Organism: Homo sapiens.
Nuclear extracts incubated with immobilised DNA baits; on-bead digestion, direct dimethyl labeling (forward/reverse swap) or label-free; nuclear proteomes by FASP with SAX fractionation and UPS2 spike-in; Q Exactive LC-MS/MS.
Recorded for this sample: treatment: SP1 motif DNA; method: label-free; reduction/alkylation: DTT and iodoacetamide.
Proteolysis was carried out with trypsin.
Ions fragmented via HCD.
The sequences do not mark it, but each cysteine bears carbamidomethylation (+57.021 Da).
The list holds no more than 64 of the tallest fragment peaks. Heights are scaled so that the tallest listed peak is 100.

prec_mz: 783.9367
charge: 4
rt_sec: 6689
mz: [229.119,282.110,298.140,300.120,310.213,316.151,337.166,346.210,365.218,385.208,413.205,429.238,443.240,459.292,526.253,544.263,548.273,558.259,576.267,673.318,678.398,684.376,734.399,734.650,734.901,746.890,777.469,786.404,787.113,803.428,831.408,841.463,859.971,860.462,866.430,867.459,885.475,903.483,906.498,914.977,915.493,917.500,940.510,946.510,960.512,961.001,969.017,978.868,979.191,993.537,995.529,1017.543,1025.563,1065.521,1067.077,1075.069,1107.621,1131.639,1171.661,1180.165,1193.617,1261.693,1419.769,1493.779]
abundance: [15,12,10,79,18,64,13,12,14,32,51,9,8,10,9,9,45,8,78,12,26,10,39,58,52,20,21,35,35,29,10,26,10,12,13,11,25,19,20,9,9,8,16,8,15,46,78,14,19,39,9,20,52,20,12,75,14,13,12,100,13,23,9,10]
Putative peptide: VVPSDLYPLVLGFLRDNQLSEVANKFAK, near certain
PTMs: none; Molecular formula: C145H230N36O41; Theoretical neutral mass: 3131.7019 Da; Bond coverage: 15 of 27; Organism: Homo sapiens
Explained peaks:
365.218	y3 +FAK
678.398	y6 +ANK
777.469	y7 +V
906.498	y8 +E
993.537	y9 +S
940.510	y16 2+
969.017	y17 2+ +G
1025.563	y18 2+ +L
1131.639	y20 2+ +LV
1180.165	y21 2+ +P
787.113	y21 3+
1261.693	y22 2+ +Y
841.463	y22 3+
917.500	y24 3+ +DL
946.510	y25 3+ +S
978.868	y26 3+ +P
734.399	y26 4+
1493.779	b27 2+
960.512	y17-NH3 2+
1171.661	y21-NH3 2+
282.110	int. PSD-H2O
298.140	int. SDL-H2O
300.120	int. PSD
310.213	int. PLV
316.151	int. SDL
413.205	int. PSDL
429.238	int. LSEV
576.267	int. PSDLY
673.318	int. PSDLYP
734.650	y26 4+ 13C
734.901	y26 4+ 13C2